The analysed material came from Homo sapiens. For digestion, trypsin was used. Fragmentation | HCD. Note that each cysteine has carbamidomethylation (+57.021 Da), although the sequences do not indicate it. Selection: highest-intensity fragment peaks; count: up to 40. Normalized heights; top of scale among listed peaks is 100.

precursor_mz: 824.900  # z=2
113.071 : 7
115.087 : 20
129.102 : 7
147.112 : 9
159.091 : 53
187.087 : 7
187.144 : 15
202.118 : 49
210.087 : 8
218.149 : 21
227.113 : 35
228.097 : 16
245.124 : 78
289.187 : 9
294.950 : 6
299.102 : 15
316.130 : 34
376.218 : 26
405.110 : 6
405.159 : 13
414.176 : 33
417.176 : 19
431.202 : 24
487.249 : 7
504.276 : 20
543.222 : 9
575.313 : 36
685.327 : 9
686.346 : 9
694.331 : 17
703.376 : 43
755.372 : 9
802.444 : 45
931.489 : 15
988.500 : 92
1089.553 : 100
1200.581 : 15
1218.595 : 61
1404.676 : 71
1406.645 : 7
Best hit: SR[Deamidated]WETGEVQAQSAAK, probability 99%
Molecular formula: C69H109N21O26
Calculated mass: 1647.7853 Da
Explained intensity: 84%
Backbone bonds with an ion: 13 of 14
Ion assignments: 129.102 = y1-H2O | 147.112 = y1 | 159.091 = W immonium | 218.149 = y2 | 227.113 = b2-H2O | 228.097 = b2-NH3 | 245.124 = b2 | 289.187 = y3 | 316.130 = int(WE) | 376.218 = y4 | 414.176 = b3-NH3 | 417.176 = int(WET) | 431.202 = b3 | 487.249 = y5-NH3 | 504.276 = y5 | 543.222 = b4-NH3 | 575.313 = y6 | 686.346 = y7-NH3 | 694.331 = y13-NH3(2+) | 703.376 = y7 | 802.444 = y8 | 931.489 = y9 | 988.500 = y10 | 1089.553 = y11 | 1200.581 = y12-H2O | 1218.595 = y12 | 1404.676 = y13